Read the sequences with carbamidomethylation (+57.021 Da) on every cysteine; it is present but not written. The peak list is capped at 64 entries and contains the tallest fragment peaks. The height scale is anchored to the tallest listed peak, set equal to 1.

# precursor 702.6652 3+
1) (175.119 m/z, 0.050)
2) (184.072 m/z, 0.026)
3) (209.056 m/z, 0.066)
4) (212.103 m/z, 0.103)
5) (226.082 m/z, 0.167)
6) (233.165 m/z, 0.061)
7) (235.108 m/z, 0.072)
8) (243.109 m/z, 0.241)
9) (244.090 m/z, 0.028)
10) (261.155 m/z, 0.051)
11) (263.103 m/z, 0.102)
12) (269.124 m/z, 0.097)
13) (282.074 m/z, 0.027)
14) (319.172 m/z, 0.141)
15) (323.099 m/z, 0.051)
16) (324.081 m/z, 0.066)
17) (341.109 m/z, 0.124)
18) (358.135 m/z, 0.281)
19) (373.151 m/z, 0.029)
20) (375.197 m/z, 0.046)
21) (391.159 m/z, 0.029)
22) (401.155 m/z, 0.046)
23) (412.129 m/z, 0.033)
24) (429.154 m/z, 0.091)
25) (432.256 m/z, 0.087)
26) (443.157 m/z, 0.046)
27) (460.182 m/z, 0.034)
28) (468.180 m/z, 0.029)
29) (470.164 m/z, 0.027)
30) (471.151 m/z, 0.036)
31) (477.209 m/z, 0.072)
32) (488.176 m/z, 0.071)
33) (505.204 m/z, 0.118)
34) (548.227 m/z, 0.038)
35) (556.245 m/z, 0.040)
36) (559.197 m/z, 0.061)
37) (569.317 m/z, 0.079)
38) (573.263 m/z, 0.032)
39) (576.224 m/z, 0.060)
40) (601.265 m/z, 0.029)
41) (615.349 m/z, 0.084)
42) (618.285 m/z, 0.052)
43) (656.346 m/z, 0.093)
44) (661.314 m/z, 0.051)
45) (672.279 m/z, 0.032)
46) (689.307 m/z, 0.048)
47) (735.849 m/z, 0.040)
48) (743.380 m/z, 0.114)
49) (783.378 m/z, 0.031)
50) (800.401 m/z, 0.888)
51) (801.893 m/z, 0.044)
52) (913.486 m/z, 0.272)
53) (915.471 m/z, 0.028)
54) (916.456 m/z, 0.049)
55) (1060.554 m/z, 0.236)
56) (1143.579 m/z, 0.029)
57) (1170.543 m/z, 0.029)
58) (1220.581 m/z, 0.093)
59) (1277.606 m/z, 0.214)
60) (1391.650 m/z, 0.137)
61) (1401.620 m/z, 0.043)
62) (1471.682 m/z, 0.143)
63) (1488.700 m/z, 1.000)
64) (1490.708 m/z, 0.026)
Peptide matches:
1. NQDFLPNGCFIGSSHLGSR (confidence 99%)
Chemical formula: C90H136N28O29S | Error: -0.5 ppm | Share of listed intensity explained: 81%
Fragment assignments:
175.119	y1
319.172	y3
432.256	y4
569.317	y5
656.346	y6
743.380	y7
800.401	y8
913.486	y9
1060.554	y10
1220.581	y11
1277.606	y12
1391.650	y13
1488.700	y14
243.109	b2
358.135	b3
505.204	b4
618.285	b5
783.378	y8-NH3
1471.682	y14-NH3
735.849	y14-H2O²⁺
226.082	b2-NH3
341.109	b3-NH3
488.176	b4-NH3
601.265	b5-NH3
477.209	a4
212.103	int PN
235.108	int DF-CO
263.103	int DF
269.124	int PNG
391.159	int QDF
429.154	int PNGC
576.224	int PNGCF
689.307	int PNGCFI

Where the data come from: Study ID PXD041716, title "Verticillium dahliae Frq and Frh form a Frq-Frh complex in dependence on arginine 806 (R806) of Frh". Taxonomy: Verticillium dahliae JR2. Experimental condition: strain: JR2; material: mycelium; medium: simulated xylem medium; time: 2 days; extract: GFP pull-down eluate. The sample was digested using trypsin. Analysis was carried out on Q Exactive HF. Multiply charged fragments may be listed at their singly charged m/z, since the data were charge-deconvoluted.